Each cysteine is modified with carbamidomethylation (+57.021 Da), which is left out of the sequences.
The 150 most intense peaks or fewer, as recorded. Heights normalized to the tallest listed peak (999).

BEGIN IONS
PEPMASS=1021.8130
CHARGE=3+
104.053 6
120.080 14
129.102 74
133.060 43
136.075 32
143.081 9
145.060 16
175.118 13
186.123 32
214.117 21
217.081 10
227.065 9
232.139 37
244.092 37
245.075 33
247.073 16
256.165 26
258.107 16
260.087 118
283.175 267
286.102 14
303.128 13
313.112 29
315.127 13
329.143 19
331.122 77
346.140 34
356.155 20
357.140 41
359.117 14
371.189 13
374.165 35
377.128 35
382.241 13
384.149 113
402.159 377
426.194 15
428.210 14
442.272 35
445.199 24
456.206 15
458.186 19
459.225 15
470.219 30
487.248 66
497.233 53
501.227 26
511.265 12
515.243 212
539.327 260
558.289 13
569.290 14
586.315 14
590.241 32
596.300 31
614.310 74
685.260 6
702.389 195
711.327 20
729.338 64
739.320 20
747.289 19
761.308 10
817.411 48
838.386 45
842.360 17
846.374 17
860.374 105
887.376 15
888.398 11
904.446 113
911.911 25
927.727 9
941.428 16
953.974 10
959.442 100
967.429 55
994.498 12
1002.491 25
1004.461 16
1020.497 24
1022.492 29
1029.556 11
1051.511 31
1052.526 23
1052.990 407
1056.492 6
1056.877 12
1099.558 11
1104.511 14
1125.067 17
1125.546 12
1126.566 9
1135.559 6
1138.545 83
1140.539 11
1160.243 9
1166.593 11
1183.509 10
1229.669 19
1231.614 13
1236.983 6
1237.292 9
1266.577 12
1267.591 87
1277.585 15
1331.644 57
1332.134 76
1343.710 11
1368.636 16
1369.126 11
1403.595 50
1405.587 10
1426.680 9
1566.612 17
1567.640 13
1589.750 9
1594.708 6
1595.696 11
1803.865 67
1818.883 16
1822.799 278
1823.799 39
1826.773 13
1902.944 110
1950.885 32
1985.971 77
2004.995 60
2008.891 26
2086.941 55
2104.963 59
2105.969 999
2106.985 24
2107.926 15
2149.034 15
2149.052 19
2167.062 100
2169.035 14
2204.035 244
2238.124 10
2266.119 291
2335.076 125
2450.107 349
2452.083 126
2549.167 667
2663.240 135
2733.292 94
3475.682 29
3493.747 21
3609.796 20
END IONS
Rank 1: unidentified
Neutral mass: 3062.417 Da

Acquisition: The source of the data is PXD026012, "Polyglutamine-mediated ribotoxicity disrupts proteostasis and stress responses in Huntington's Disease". The study covers Homo sapiens and Mus musculus. Sample details: method: HCD, Orbitrap MS/MS peak list (MaxQuant). For digestion, trypsin was used. These are deconvoluted peaks, so an ion of higher charge, the precursor included, can appear at its 1+ m/z.